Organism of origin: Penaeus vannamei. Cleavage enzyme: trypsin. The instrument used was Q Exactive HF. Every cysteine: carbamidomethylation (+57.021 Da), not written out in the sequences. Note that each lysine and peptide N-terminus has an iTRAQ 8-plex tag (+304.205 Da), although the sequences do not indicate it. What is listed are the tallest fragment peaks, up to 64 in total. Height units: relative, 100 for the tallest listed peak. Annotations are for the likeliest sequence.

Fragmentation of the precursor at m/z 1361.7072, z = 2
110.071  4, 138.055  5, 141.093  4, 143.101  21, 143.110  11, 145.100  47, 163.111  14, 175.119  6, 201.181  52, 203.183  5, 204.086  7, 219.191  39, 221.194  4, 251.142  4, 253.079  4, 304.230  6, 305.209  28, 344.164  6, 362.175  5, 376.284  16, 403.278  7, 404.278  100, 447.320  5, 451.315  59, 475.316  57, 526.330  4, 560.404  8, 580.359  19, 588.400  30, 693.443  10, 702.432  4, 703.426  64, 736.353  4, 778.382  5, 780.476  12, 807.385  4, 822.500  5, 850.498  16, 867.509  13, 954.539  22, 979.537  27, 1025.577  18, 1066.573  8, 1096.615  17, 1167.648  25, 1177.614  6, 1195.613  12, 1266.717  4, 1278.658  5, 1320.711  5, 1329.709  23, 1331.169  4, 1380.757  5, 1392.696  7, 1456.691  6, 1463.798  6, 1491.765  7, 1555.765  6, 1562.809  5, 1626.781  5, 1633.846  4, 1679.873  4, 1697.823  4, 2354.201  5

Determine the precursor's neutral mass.
2721.400 Da, i.e. (m/z − 1.00728) × 2.

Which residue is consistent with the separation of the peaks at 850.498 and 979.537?
The peaks are 129.039 apart, matching glutamate (E) with residue mass 129.043.

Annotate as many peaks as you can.
451.315 is y1 +K; 580.359 is y2 +E; 693.443 is y3 +L; 780.476 is y4 +S; 867.509 is y5 +S; 954.539 is y6 +S; 1025.577 is y7 +A; 1096.615 is y8 +A; 1167.648 is y9 +A; 1266.717 is y10 +V; 1380.757 is y11 +N; 404.278 is b1 +V; 475.316 is b2 +A; 588.400 is b3 +L; 703.426 is b4 +D; 850.498 is b5 +F; 979.537 is b6 +E; 1066.573 is b7 +S; 1195.613 is b8 +E; 1456.691 is b10 +M[Oxidation]N; 1555.765 is b11 +V; 1626.781 is b12 +A; 1697.823 is b13 +A; 1463.798 is y12-CH4SO; 1679.873 is y14-CH4SO; 1177.614 is b8-H2O; 1392.696 is b10-CH4SO; 1491.765 is b11-CH4SO; 376.284 is a1; 447.320 is a2; 560.404 is a3; 822.500 is a5; 1329.709 is p-CH4SO++; 305.209 is cleaved tag

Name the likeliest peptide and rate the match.
VALDFESEM[Oxidation]NVAAASSSLEK
How sure: 99%

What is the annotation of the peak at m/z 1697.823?
mz=1697.823; ion=b13; description=the first 13 residues (VALDFESEMNVAA), charge 1+

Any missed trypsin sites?
No.

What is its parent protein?
Slow-type skeletal muscle actin 10 (A0A2H4V3D6), residues 220 to 239; it is shared, with other genes numbering 5.

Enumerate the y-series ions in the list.
y1, y2, y3, y4, y5, y6, y7, y8, y9, y10 and y11.